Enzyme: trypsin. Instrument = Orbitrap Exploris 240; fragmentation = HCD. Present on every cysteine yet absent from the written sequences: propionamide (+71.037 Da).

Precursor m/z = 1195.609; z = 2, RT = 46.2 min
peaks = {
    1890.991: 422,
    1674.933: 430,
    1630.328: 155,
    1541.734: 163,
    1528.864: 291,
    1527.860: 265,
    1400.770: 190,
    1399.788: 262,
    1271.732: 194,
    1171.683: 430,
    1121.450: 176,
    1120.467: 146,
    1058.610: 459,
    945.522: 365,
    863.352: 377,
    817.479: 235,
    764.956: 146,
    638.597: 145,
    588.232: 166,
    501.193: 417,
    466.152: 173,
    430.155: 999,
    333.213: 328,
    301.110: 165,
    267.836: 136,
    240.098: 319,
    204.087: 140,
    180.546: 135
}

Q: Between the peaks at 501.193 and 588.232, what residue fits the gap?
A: Spacing 87.039 -> serine (S), residue mass 87.032.

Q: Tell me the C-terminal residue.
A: Residue: lysine (K).

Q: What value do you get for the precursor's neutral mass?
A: The calculation (m/z − 1.00728) × 2 returns 2389.203 Da.

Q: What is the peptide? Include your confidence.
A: (ac)-SQDGASQFQEVILQELELSVK [very strong, 99%]

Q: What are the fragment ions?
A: 240.098 (b2-H2O); 333.213 (y3); 430.155 (b4); 501.193 (b5); 588.232 (b6); 863.352 (b8); 945.522 (y8); 1058.610 (y9); 1120.467 (b10); 1171.683 (y10); 1399.788 (y12); 1527.860 (y13); 1528.864 (y13 13C); 1674.933 (y14)

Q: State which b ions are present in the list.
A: b4, b5, b6, b8 and b10.

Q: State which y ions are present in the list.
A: y3, y8, y9, y10, y12, y13 and y14.

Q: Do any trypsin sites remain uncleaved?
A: Zero.